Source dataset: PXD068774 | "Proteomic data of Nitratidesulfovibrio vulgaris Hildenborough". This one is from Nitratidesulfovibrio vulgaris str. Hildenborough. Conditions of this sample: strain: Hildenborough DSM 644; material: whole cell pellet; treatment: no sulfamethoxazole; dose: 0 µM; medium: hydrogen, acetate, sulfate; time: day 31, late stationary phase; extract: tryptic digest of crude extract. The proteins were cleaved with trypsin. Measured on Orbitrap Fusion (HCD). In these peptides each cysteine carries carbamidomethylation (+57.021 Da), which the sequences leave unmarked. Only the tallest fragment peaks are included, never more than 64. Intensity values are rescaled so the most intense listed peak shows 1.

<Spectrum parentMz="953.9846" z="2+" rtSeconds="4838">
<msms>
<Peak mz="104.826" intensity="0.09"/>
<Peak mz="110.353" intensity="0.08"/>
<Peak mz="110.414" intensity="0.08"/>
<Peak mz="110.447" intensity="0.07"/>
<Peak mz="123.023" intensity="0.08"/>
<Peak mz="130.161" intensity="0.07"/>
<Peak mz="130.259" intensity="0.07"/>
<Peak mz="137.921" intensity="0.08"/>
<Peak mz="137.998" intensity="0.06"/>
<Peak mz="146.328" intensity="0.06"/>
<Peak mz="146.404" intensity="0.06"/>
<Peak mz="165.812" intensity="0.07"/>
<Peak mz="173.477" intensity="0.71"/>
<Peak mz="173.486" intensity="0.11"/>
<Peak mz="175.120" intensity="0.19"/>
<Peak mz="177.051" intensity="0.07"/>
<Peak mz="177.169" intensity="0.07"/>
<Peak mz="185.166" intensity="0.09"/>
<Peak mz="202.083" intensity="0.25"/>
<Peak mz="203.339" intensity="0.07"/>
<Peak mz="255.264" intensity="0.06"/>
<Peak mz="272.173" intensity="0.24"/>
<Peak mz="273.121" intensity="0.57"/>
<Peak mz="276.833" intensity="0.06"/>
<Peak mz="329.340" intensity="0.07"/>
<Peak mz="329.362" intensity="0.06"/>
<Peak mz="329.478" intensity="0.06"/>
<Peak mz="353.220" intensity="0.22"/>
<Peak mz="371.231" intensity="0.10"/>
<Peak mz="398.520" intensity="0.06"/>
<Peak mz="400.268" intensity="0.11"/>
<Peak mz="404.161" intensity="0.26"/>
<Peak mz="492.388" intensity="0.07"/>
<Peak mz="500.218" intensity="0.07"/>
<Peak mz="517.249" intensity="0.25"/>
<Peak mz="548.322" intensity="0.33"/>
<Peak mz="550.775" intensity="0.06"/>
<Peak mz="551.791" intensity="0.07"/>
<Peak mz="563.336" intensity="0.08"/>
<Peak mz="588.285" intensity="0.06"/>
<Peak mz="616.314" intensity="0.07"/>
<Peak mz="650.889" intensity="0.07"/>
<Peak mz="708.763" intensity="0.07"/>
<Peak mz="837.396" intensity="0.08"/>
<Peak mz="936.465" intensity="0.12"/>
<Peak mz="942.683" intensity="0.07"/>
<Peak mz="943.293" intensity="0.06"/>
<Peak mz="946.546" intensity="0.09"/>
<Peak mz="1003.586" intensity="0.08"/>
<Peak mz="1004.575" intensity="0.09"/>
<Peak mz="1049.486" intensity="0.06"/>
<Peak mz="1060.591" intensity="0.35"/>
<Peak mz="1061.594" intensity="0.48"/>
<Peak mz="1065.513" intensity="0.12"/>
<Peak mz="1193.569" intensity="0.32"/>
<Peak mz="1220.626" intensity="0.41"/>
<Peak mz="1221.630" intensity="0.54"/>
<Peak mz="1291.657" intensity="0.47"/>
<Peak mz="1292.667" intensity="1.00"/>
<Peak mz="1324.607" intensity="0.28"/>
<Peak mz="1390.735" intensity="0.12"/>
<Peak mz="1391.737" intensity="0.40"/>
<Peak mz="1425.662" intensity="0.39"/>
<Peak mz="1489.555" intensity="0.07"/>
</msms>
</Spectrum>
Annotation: 175.120 is y1, 272.173 is y2, 400.268 is y3, 563.336 is y4, 946.546 is y8, 1003.586 is y9, 1060.591 is y10, 1220.626 is y11, 1291.657 is y12, 1390.735 is y13, 202.083 is b2, 273.121 is b3, 404.161 is b4, 517.249 is b5, 616.314 is b6, 500.218 is b5-NH3, 1221.630 is y11 13C
Candidates:
- SNAMLVACGGAVNVYKPR (prob. 0.99)
Modifications: only the fixed ones
Molecular formula: C81H135N25O24S2
Monoisotopic mass: 1905.9553 Da
Precursor error: -0.4 ppm
Bonds covered: 13 of 17
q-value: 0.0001
Source protein: Adenylyl-sulphate reductase, alpha subunit (aprA, Q72DT2)
Position in protein: 224-241
Species: Nitratidesulfovibrio vulgaris
Order not shown by the fragments: S1-N2, A11-V14
Further peaks fit a co-eluting peptide: VLSAITMQEVCEPYIR (2+), giving 371.231 is b4, 548.322 is y4, 837.396 is y6, 936.465 is y7, 1065.513 is y8, 1193.569 is y9, 1324.607 is y10, 1425.662 is y11